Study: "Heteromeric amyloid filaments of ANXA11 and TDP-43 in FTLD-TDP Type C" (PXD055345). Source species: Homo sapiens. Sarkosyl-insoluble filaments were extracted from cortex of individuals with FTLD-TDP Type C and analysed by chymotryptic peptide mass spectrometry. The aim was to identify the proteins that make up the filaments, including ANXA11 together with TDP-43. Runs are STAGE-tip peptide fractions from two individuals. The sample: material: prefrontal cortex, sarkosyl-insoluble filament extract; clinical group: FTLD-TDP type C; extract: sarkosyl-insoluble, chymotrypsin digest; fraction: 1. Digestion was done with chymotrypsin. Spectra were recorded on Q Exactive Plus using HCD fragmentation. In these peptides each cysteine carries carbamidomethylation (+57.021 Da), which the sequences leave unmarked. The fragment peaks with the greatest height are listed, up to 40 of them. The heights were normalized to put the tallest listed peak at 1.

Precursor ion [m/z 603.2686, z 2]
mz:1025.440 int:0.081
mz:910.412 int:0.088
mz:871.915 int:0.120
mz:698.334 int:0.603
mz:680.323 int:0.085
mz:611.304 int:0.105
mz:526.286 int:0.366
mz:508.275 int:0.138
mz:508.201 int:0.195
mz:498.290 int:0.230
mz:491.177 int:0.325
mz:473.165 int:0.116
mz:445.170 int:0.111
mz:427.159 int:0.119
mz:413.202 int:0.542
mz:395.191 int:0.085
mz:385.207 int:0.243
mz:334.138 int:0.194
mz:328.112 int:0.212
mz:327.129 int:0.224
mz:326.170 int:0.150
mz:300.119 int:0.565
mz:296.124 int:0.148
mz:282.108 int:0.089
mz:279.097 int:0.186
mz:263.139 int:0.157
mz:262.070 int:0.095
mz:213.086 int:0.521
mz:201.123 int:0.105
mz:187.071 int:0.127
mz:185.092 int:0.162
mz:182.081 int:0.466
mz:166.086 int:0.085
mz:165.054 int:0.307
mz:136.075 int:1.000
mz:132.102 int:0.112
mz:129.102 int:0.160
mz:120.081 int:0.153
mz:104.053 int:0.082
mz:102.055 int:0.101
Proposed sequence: SPDLLGDPDNY
Posterior probability: 0.99
Molecular formula: C52H76N12O21 | Theoretical neutral mass: 1204.5248 Da | Precursor mass error: -1.8 ppm | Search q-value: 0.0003 | Protein: Cytochrome b (MT-CYB, P00156) | Taxon: Homo sapiens
Assignments: immonium Y = 136.075, y(1) = 182.081, b(2) = 185.092, PD internal = 213.086, y(2)-NH3 = 279.097, b(3)-H2O = 282.108, y(2) = 296.124, b(3) = 300.119, PDL internal = 326.170, PDN internal = 327.129, DPD internal = 328.112, a(4) = 385.207, b(4)-H2O = 395.191, b(4) = 413.202, y(4)-NH3 = 491.177, a(5) = 498.290, y(4) = 508.201, b(5)-H2O = 508.275, b(5) = 526.286, PDLLGD internal = 611.304, b(7)-H2O = 680.323, b(7) = 698.334, b(9) = 910.412